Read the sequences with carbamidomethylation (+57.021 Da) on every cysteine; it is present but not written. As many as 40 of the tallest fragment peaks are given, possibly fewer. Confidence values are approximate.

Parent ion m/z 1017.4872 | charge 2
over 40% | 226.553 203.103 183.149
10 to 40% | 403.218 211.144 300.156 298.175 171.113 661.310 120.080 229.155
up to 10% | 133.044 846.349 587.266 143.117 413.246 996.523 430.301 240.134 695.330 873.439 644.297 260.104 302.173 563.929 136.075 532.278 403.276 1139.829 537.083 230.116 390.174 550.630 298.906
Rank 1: GLEIM(ox)EALIGHTSGFCVPS
Probability: 0.90
Theoretical neutral mass: 2032.9598 Da; Precursor error: +0.0 ppm; Intensity explained: 31%; Backbone bonds with an ion: 5 of 18; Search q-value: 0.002; Species: Fervidobacterium changbaicum; Neutral mass: 2032.960 Da
Matched peaks: 120.08: Imm-F; 133.04: Imm-C(cam); 143.12: a2; 171.11: b2; 203.10: y2; 300.16: b3; 302.17: y3; 873.44: b8

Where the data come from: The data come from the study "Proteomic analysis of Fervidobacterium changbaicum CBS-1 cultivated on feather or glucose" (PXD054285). Sample organism: Fervidobacterium changbaicum. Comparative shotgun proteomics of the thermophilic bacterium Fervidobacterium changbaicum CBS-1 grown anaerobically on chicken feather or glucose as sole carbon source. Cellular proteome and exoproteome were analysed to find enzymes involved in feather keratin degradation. Recorded for this sample: strain: CBS-1; genome: CP026721. The protease here was trypsin. Data were collected on Orbitrap Exploris 480.